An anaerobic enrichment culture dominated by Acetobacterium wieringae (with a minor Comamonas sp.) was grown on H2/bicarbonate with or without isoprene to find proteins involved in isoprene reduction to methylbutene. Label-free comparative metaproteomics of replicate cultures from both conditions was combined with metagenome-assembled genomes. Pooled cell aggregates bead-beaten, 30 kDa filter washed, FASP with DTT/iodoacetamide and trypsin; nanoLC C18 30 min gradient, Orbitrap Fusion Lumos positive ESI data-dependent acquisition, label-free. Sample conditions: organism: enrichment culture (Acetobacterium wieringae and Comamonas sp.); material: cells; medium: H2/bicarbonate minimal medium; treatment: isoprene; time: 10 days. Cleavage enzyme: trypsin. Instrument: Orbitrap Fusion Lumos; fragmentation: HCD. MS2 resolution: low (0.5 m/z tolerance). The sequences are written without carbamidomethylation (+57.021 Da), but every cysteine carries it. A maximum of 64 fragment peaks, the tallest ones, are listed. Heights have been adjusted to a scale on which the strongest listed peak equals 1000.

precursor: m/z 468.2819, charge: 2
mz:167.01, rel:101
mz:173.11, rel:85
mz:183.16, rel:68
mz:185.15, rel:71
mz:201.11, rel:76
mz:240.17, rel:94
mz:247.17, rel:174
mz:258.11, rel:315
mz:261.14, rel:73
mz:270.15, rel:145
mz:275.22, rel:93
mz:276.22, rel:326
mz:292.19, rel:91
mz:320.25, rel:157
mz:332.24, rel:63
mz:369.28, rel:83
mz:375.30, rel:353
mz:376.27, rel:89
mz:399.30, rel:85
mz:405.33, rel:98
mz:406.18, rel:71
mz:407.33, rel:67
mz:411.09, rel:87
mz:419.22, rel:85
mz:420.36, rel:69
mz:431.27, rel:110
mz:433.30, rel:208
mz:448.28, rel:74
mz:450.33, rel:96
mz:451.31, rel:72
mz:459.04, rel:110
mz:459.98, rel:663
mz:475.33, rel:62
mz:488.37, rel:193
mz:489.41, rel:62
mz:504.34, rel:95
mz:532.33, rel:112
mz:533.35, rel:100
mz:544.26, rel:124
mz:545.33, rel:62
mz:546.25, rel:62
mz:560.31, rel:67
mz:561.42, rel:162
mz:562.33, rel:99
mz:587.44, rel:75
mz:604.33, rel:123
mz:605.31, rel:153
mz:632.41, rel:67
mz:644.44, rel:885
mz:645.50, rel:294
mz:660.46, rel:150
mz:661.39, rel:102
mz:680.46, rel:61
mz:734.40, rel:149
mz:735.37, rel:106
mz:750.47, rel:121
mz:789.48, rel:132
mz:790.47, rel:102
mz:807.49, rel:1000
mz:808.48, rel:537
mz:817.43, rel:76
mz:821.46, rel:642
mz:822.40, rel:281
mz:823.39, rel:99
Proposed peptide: KYGVIVEK
Confidence in the match: 99%
Modified residues: none
Formula: C44H74N10O12
Calculated mass: 934.5488 Da
Order taken from the database: none
Interpreted peaks: 275.22: b2-NH3, 276.22: y2, 292.19: b2, 332.24: b3-NH3, 375.30: y3, 376.27: y3 isotope, 431.27: b4-NH3, 448.28: b4, 488.37: y4, 489.41: y4 isotope, 561.42: b5, 587.44: y5, 632.41: a6, 644.44: y6, 645.50: y6 isotope, 660.46: b6, 789.48: b7, 807.49: y7, 808.48: y7 isotope